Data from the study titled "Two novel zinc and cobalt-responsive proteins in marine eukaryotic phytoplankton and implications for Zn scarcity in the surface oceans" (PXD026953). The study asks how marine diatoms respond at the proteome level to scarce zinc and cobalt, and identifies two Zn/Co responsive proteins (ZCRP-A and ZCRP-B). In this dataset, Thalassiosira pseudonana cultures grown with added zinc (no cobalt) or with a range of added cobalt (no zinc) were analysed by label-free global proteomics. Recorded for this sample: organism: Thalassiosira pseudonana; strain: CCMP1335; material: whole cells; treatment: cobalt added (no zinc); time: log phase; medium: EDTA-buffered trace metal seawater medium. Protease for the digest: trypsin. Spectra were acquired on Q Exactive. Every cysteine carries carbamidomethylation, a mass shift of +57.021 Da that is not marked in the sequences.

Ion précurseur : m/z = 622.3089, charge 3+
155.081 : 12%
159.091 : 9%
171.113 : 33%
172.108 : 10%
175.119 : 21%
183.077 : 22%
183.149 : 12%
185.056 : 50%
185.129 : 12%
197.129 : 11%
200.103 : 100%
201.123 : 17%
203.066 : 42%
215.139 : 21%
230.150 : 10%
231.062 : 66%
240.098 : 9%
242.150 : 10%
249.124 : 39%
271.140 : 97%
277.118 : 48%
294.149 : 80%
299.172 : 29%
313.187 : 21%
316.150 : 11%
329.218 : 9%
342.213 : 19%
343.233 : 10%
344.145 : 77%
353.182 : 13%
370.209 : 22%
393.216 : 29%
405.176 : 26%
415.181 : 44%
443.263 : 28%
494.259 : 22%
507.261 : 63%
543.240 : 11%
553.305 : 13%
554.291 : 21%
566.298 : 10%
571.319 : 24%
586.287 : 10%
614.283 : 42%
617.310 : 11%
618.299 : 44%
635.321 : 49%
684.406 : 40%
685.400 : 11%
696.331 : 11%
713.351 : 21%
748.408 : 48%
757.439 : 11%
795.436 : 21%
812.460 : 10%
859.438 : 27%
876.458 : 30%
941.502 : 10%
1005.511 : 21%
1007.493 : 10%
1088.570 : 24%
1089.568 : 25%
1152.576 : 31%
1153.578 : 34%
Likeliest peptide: DDIAQAVFEQLQNVM[Oxidation]K
Confidence: very strong
Also possible: none found
Calculated mass: 1863.9037 Da
Precursor error: +0.6 ppm
Bonds covered: 13 of 15
Source protein: Band 7 domain-containing protein (THAPSDRAFT_40630, B8C1Y2)
Protein positions: 130-145
Order not shown by the fragments: M15-K16
Peak annotations:
* 171.113 = int AV
* 172.108 = int AQ-CO
* 185.129 = int IA
* 200.103 = int AQ
* 203.066 = a2
* 230.150 = y2-CH4SO
* 231.062 = b2
* 242.150 = int QL
* 271.140 = int AQA
* 277.118 = y2-NH3
* 294.149 = y2
* 299.172 = int QAV
* 313.187 = int IAQ
* 316.150 = a3
* 329.218 = y3-CH4SO
* 344.145 = b3
* 370.209 = int QLQ
* 393.216 = y3
* 405.176 = int FEQ
* 415.181 = b4
* 443.263 = y4-CH4SO
* 494.259 = y8-H2O^2
* 507.261 = y4
* 543.240 = b5
* 571.319 = y5-CH4SO
* 586.287 = a6
* 614.283 = b6
* 617.310 = y10-H2O^2
* 618.299 = y5-NH3
* 635.321 = y5
* 684.406 = y6-CH4SO
* 696.331 = b7-NH3
* 713.351 = b7
* 748.408 = y6
* 812.460 = y7-CH4SO
* 859.438 = y7-NH3
* 876.458 = y7
* 941.502 = y8-CH4SO
* 1005.511 = y8
* 1088.570 = y9-CH4SO
* 1089.568 = y9-CH4SO iso1
* 1152.576 = y9
* 1153.578 = y9 iso1